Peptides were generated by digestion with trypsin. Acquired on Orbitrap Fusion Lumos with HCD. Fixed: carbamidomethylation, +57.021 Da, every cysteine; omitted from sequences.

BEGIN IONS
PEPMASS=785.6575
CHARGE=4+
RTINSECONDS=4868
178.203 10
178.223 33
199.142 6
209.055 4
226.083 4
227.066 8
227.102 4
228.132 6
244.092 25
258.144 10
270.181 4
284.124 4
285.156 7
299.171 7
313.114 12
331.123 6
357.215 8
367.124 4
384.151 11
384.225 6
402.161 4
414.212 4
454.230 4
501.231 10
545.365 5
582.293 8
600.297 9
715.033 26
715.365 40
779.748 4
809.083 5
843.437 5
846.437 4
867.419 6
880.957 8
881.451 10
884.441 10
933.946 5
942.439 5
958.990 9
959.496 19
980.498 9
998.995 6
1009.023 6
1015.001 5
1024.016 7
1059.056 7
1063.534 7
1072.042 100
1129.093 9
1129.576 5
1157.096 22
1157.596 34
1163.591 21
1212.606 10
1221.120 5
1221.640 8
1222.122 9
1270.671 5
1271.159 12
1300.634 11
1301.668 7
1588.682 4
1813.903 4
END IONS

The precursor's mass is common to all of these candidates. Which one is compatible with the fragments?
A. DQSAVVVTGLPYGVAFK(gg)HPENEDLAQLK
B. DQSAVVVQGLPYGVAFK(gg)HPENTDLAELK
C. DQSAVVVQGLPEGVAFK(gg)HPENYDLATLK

Pick C, DQSAVVVQGLPEGVAFK(gg)HPENYDLATLK.

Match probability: 99%
Ion assignments: y18^2 = 1072.042 | y18^3 M+1 = 715.365 | y20^2 M+1 = 1157.596 | y18^3 = 715.033 | b2 = 244.092 | y20^2 = 1157.096 | y10 = 1163.591 | y16^2 M+1 = 959.496 | b3-H2O = 313.114 | b4-H2O = 384.151 | y11 = 1300.634 | b5 = 501.231 | SAV internal = 258.144 | y21-NH3^2 = 1212.606 | b9 = 884.441 | b10-NH3 = 980.498 | y16^2 = 958.990 | b6 = 600.297 | SAVV internal = 357.215 | y10^2 = 582.293 | b2-NH3 = 227.066 | y14^2 = 880.957 | QGL internal = 299.171 | y18-NH3^2 = 1063.534 | VQG internal = 285.156 | b3 = 331.123 | VQ internal = 228.132 | b9-NH3 = 867.419 | VV internal = 199.142 | VVQG internal = 384.225 | y21^2 = 1221.120 | y17-NH3^2 = 1015.001 | y22^2 = 1270.671 | y5 = 545.365 | AVV internal = 270.181 | b2-H2O = 226.083 | PE internal = 227.102 | PEG internal = 284.124 | PEGVA internal = 454.230 | b4 = 402.161